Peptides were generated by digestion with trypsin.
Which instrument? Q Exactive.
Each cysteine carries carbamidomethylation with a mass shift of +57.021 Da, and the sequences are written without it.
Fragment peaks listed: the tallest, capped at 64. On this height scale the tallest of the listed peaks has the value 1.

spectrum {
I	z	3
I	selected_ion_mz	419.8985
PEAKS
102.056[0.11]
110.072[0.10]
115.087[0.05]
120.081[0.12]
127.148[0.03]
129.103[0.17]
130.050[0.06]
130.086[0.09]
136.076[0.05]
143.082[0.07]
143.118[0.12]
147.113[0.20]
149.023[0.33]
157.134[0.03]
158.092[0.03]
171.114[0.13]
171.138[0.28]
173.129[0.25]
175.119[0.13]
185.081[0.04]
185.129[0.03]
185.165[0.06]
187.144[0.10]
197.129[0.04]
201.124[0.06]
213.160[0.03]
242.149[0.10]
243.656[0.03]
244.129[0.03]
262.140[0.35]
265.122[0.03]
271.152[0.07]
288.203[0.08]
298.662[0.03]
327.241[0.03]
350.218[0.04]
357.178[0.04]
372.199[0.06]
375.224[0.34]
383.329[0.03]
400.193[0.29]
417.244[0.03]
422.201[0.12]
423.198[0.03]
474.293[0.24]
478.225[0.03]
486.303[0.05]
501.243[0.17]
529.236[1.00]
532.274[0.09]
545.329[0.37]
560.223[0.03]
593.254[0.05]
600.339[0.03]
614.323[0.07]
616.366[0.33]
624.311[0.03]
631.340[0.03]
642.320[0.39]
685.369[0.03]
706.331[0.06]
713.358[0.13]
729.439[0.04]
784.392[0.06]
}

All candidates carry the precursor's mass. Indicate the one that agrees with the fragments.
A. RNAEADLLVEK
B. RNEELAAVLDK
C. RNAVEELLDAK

Answer B: RNEELAAVLDK. Matched b and y ions stand at 3 for A, 14 for B and 2 for C.

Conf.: 99%
Peak annotations:
529.236 → b_4
642.320 → b_5
545.329 → y_5
262.140 → y_2
375.224 → y_3
616.366 → y_6
400.193 → b_3
474.293 → y_4
147.113 → y_1
501.243 → a_4
129.103 → y_1-H2O
713.358 → b_6
171.114 → int(AV)
143.118 → int(AV-CO)
102.056 → imm(E)
242.149 → int(AAV)
130.086 → y_1-NH3
614.323 → a_5
271.152 → b_2
143.082 → int(AA)
784.392 → b_7
185.165 → int(VL-CO)
372.199 → a_3
115.087 → int(AA-CO)
357.178 → b_6²⁺
244.129 → y_2-H2O
213.160 → int(VL)
265.122 → b_4²⁺
185.129 → int(LA)
157.134 → int(LA-CO)
624.311 → b_5-H2O